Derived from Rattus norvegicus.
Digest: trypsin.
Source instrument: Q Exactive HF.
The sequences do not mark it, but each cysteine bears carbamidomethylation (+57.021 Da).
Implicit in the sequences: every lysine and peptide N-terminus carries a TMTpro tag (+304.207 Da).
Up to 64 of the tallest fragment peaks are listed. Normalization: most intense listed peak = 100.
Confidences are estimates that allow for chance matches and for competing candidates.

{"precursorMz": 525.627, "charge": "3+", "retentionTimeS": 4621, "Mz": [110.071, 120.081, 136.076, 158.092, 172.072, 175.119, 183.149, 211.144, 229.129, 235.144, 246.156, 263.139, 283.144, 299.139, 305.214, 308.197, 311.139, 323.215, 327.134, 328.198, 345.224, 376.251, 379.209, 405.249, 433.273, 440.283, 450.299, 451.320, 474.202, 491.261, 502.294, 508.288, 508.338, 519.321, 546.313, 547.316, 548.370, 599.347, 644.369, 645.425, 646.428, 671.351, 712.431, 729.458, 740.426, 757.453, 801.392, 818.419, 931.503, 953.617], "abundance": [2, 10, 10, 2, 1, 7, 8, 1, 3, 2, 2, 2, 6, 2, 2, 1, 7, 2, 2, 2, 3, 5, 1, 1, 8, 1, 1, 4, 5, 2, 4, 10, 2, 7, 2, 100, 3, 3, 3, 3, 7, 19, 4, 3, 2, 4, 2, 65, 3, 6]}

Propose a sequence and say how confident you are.
AGNPIFYYVAR
Assignment confidence: 99%
Alternatives: -

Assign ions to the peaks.
b3 at 547.32, y6 at 818.42, y5 at 671.35, y4 at 508.29, immonium F at 120.08, immonium Y at 136.08, b2 at 433.27, internal-PI-CO at 183.15, a3 at 519.32, internal-FY at 311.14, y1 at 175.12, internal-FY-CO at 283.14, internal-FYY at 474.20, b1 at 376.25, b5 at 757.45, a5 at 729.46, y7 at 931.50, b4 at 644.37, y3 at 345.22, y2-NH3 at 229.13, internal-YY at 327.13, internal-YY-CO at 299.14, internal-YV at 263.14, cleaved tag at 305.21, y3-NH3 at 328.20, y6-NH3 at 801.39, y2 at 246.16, y4-NH3 at 491.26, internal-YV-CO at 235.14, y1-NH3 at 158.09, b5-NH3 at 740.43, internal-GN at 172.07, internal-PI at 211.14

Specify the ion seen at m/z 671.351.
Peak m/z 671.351 -> y5: the last 5 residues (YYVAR), charge 1+.

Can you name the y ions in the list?
y1, y2, y3, y4, y5, y6 and y7.

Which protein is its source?
Neurofibromin (Nf1, P97526), residues 1582 to 1592.

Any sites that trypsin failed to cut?
No.